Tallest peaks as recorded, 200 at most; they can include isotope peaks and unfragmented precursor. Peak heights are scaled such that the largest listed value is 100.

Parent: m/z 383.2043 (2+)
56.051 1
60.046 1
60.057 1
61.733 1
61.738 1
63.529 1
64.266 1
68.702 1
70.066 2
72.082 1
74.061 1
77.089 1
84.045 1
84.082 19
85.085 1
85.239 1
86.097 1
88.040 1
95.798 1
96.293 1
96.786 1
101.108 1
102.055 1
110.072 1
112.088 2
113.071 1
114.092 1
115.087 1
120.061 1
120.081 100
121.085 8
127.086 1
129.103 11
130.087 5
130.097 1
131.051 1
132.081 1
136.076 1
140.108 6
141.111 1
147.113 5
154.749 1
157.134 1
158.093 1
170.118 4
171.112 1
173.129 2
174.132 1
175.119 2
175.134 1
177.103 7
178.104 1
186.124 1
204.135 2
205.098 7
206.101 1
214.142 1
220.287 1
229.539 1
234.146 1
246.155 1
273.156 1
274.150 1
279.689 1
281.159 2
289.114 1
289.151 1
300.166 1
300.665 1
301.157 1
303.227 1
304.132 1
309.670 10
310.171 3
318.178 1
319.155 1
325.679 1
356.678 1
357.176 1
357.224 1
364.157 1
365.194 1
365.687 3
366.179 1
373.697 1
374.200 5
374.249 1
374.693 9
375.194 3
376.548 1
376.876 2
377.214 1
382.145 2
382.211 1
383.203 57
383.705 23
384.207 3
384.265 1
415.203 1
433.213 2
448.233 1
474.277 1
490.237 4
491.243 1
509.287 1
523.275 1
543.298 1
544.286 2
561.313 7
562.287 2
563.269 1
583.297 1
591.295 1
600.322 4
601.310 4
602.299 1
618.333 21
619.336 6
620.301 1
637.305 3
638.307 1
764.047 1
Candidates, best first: {"FGSRNGK": "95%"}
Elemental formula: C32H52N12O10; Calculated mass: 764.3929 Da; Error: +1.4 ppm; Intensity explained: 80%; Bond coverage: 6 of 6; Protein match: Peptidyl-prolyl cis-trans isomerase A (PPIA, P62937); Observed mass: 764.394 Da
Fragment assignments: y1 at 147.113; y2 at 204.135; y3 at 318.178; y4 at 474.277; y5 at 561.313; y5^2 at 281.159; y6 at 618.333; y6^2 at 309.670; b2 at 205.098; b4 at 448.233; y1-H2O at 129.103; y1-NH3 at 130.087; y2-H2O at 186.124; y3-H2O at 300.166; y5-H2O at 543.298; y5-NH3 at 544.286; y6-H2O at 600.322; y6-NH3 at 601.310; y6-H2O^2 at 300.665; y6-NH3^2 at 301.157; a2 at 177.103; parent-H2O^2 at 374.200; parent-NH3^2 at 374.693; parent^2 at 383.203; internal-GSRN at 415.203; imm(S) at 60.046; imm(K-NH3) at 84.082; imm(K) at 101.108; imm(R-NH3) at 112.088; imm(F) at 120.081; imm(K-NH3)+i at 85.085; imm(F)+i at 121.085; a2+i at 178.104; b2+i at 206.101; y6^2+i at 310.171; parent-NH3^2+i at 375.194; parent^2+i at 383.705; parent^2+2i at 384.207; y6+i at 619.336

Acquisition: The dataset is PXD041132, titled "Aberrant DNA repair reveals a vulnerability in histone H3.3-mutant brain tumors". Sample source (organism): Homo sapiens. Sample conditions: strain: U2OS; material: cells (histone gel bands from total extract). Digestion of the proteins employed trypsin. Setup: Q Exactive HF, HCD.